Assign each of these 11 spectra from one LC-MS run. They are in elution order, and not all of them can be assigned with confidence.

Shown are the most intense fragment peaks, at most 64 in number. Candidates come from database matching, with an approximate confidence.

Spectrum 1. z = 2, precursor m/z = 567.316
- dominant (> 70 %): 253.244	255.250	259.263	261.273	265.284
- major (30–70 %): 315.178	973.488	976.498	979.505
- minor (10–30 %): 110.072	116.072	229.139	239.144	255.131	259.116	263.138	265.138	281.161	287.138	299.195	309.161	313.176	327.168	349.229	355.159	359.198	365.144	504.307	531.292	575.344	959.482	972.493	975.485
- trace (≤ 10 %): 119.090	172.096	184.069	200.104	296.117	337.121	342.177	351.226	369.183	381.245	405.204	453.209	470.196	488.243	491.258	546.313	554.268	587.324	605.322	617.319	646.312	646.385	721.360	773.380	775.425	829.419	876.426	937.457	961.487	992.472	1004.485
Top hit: [TMTpro]-AQAAEPSR (confidence 90%)
Assignments:
ion	m/z
y3-NH3	342.177
y3	359.198
y4	488.243
b2	504.307
b3	575.344
b4	646.385
b5	775.425

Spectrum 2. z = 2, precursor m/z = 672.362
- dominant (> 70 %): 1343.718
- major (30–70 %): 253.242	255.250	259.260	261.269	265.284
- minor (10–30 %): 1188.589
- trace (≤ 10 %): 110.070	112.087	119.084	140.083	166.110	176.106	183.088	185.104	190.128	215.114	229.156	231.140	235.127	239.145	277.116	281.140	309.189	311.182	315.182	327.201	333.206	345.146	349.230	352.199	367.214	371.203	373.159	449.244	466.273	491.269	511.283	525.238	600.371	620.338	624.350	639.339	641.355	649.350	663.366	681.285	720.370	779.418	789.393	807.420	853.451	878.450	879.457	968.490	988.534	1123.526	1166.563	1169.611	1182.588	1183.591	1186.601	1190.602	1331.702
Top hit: [TMTpro]-ADGTASAPPPR (confidence 90%)
Assignments:
ion	m/z
imm R-NH3	112.087
y3-NH3	352.199
y4-NH3	449.244
y4	466.273
b2	491.269
y6	624.350
b4	649.350
prec-H2O^2	663.366
y8-NH3	779.418
b6-H2O	789.393
b6	807.420
y9	853.451
b7	878.450
y10	968.490
b10	1169.611
prec	1343.718

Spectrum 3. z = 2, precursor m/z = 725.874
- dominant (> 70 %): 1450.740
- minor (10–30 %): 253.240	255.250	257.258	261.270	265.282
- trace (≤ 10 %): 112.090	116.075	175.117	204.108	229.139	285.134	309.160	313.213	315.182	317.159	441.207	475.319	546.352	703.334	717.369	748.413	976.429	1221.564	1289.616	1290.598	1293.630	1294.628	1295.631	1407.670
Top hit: [TMTpro]-GLASDGTSPGER (confidence 90%)
Assignments:
ion	m/z
y1	175.117
y4-NH3	441.207
b2	475.319
b3	546.352
y7	703.334
b5	748.413
y10	976.429
prec	1450.740

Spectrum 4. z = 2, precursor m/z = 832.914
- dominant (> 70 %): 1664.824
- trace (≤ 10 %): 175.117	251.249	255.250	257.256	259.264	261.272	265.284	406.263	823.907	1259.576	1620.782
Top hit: [TMTpro]-TPVC[Carbamidomethyl]SEEQGPTR (confidence 60%); or none of these (confidence 40%)
Assignments:
ion	m/z
y1	175.117
b1	406.263
prec-H2O^2	823.907
y11	1259.576
prec	1664.824

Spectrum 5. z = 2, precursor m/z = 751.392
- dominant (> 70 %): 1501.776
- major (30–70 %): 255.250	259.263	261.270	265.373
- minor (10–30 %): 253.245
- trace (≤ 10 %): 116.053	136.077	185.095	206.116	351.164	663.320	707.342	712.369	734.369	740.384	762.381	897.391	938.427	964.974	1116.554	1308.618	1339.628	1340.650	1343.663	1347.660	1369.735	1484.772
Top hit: [TMTpro]-DQDVC[Carbamidomethyl]EK[TMTpro] (confidence 90%)
Assignments:
ion	m/z
b3	663.320
y3	740.384
b4	762.381
prec	1501.776

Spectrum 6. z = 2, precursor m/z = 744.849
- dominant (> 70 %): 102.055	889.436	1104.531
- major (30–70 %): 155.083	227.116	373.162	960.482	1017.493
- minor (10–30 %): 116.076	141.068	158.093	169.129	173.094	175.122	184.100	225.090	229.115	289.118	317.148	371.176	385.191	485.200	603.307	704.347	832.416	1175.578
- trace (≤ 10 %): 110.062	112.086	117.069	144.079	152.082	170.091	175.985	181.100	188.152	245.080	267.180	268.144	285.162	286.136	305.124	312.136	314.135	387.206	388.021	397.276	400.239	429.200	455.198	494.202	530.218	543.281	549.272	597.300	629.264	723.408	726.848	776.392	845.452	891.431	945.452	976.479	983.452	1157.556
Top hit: [Acetyl]-AEAASGAGGATLEGER (confidence 99%)
Assignments:
ion	m/z
imm E	102.055
imm R-NH3	112.086
y1-NH3	158.093
y1	175.122
b2-H2O	225.090
a3	286.136
b3	314.135
internal-LEGE	429.200
y5	603.307
y6	704.347
y8	832.416
y9	889.436
y10	960.482
y11	1017.493
y12	1104.531
y13-H2O	1157.556
y13	1175.578

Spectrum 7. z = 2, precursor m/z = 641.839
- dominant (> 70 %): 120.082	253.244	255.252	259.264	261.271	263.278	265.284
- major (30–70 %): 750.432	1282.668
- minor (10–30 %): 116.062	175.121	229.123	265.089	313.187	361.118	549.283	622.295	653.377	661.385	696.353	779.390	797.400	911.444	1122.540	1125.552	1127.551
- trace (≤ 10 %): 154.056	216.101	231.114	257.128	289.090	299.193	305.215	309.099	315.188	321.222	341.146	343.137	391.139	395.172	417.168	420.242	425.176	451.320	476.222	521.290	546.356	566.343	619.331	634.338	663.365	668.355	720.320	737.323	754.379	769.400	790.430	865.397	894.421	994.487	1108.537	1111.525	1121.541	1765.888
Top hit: [TMTpro]-LQDEFGNR (confidence 90%)
Assignments:
ion	m/z
imm F	120.082
y1	175.121
tag ion	305.215
y4-NH3	476.222
b2	546.356
y5	622.295
b3	661.385
y6	737.323
b4	790.430
prec	1282.668
Looks chimeric with: [TMTpro]-DEFTNTC[Carbamidomethyl]PSDK[TMTpro], charge 3, m/z 641.32; its peaks: y1 451.320, b2 549.283, y3 653.377, b3 696.353, y4 750.432, b4 797.400, b5 911.444, y7 1125.552

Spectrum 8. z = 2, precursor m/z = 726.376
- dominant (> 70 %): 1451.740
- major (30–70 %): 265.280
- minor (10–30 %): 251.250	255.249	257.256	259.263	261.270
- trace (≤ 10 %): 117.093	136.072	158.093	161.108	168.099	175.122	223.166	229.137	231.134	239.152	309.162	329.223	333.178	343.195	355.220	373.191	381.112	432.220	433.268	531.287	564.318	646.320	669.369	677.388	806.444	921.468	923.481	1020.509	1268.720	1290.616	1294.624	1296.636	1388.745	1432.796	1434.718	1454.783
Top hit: [TMTpro]-QMLEDVQER (confidence 90%)
Assignments:
ion	m/z
y1-NH3	158.093
y1	175.122
y3	432.220
b1	433.268
y4	531.287
b2	564.318
y5	646.320
b3	677.388
b4	806.444
b5	921.468

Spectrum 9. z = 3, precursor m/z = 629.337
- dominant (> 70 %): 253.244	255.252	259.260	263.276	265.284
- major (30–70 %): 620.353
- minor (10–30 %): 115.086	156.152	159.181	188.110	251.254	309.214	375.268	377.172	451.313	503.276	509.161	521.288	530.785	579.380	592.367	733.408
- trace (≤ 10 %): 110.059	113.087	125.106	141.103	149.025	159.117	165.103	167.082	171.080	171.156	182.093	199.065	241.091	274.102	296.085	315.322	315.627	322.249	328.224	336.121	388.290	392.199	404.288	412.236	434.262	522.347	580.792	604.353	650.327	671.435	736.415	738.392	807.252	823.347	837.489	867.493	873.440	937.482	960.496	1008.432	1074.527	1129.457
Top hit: [TMTpro]-ESVNLDESEGAK[TMTpro] (confidence 90%)
Assignments:
ion	m/z
b1	434.262
y1	451.313
b2-H2O	503.276
b2	521.288
y2	522.347
y3	579.380
a3	592.367
b3	620.353
b7-NH3	1074.527

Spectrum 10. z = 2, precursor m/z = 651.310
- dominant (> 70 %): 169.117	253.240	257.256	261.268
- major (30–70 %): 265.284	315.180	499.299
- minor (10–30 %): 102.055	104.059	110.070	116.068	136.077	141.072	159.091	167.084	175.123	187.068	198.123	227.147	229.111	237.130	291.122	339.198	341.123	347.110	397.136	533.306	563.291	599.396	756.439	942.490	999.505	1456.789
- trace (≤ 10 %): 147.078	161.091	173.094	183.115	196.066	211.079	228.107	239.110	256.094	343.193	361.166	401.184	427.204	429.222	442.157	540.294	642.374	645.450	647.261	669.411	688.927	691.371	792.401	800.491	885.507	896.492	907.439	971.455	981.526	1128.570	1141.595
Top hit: [Acetyl]-MEGGESAVPVAGR (confidence 90%)
Source protein: Conserved oligomeric Golgi complex subunit 5 (Cog5, A0A8C2QH74)
Location: 1-13
Assignments:
ion	m/z
imm E	102.055
y5	499.299
y7	669.411
y8	756.439
y10	942.490
y11-H2O	981.526
y11	999.505
y12	1128.570

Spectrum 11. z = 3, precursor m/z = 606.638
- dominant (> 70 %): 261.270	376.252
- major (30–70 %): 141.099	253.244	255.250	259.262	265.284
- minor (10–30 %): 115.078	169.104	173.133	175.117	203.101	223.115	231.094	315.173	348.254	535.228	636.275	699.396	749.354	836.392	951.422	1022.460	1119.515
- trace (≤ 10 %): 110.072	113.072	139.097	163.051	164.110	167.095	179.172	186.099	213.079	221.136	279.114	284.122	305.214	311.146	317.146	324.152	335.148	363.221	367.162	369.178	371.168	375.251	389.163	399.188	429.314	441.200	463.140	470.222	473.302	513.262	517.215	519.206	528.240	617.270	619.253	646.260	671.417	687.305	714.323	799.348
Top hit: [TMTpro]-APPEPADSLTEAC[Carbamidomethyl]R (confidence 99%)
Assignments:
ion	m/z
y1	175.117
internal-PAD	284.122
tag ion	305.214
internal-PPE	324.152
y2	335.148
a1	348.254
b1	376.252
y3-NH3	389.163
b2	473.302
y4-H2O	517.215
y4	535.228
y5-NH3	619.253
y5	636.275
b4	699.396
y6	749.354
y7	836.392
y8	951.422
y9	1022.460
y10	1119.515

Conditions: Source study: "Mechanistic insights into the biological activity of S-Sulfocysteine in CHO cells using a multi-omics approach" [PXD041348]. Origin (species): Cricetulus griseus. The sample: run type: fraction series; strain: CHO-K1 GS; material: cells; extract: tryptic peptides, high pH reversed-phase fraction; fraction: fraction 1. Digestion protease: trypsin. Instrument of acquisition: timsTOF Pro.